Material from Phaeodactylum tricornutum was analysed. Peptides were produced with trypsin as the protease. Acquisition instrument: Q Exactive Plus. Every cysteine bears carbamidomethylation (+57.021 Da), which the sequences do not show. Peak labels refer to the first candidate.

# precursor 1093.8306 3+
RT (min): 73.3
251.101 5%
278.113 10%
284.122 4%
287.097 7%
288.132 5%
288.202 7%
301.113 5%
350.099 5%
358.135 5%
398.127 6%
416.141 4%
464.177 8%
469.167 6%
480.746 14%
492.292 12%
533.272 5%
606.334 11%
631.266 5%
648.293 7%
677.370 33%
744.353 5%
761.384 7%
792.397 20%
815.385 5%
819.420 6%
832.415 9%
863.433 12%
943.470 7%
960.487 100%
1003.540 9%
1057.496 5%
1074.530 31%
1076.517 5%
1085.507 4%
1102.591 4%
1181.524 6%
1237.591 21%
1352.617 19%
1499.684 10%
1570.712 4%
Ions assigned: 288.20 (y2+ +IR) | 492.29 (y4+ +GF) | 606.33 (y5+ +N) | 677.37 (y6+ +A) | 792.40 (y7+ +D) | 863.43 (y8+ +A) | 960.49 (y9+ +P) | 480.75 (y9++) | 1074.53 (y10+ +N) | 1237.59 (y11+ +Y) | 1352.62 (y12+ +D) | 1499.68 (y13+ +F) | 1570.71 (y14+ +A) | 533.27 (b5+) | 648.29 (b6+ +D) | 761.38 (b7+ +L) | 832.42 (b8+ +A) | 1057.50 (y10-NH3+) | 631.27 (b6-NH3+) | 744.35 (b7-NH3+) | 815.39 (b8-NH3+) | 278.11 (internal YN) | 284.12 (internal PAD) | 287.10 (internal GGGD) | 301.11 (internal NAD) | 350.10 (internal SM(+15.99)D) | 358.14 (internal DANG) | 464.18 (internal YNAD)
Candidates, best first:
1. ALYNADLASM(+15.99)DIEGGGDAFDYNPADANGFIR 90%
Modifications: oxidation on M10 | Calculated monoisotopic mass: 3278.4462 Da | Matched intensity: 85% | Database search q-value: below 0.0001 | Protein match: Argininosuccinate synthase (PTTT1_LOCUS7083, A0A8J9SPG7) | Stretches of unproven order: A1-A5, S9-D17, G28-F29, I30-R31